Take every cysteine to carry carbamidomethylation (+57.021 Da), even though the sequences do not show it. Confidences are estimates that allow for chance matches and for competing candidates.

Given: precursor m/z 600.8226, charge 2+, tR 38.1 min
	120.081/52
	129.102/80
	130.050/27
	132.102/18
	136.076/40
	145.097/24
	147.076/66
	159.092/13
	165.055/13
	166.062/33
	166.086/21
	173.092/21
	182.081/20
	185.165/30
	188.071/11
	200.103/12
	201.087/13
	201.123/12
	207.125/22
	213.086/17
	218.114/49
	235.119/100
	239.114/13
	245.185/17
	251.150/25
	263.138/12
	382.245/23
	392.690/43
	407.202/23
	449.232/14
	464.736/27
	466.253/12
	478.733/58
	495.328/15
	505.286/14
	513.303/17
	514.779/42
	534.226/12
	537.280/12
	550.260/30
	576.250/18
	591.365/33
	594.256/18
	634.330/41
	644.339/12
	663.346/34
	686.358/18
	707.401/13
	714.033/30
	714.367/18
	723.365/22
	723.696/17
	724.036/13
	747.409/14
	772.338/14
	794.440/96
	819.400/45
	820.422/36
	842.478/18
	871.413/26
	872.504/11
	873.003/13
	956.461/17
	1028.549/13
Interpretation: TAPHPSDIHLL (99%)
Precursor error: +0.6 ppm
Bond coverage: 7 of 10
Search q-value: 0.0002
From protein: Aspartate--tRNA ligase, mitochondrial (DARS2, Q6PI48)
Organism: Homo sapiens
Neutral mass: 1199.631 Da
Marked peaks:
132.102	y1
145.097	a2
173.092	b2
245.185	y2
382.245	y3
407.202	b4
466.253	y8^2
478.733	b9^2
495.328	y4
514.779	y9^2
534.226	int PHPSD
550.260	int PSDIH
663.346	int PSDIHL
794.440	y7
819.400	b8
956.461	b9
1028.549	y9

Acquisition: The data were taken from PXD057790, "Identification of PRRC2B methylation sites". The sample analysed here came from Homo sapiens. Peptides were generated by digestion with chymotrypsin. Instrument used: Q Exactive. Fragmentation used: HCD.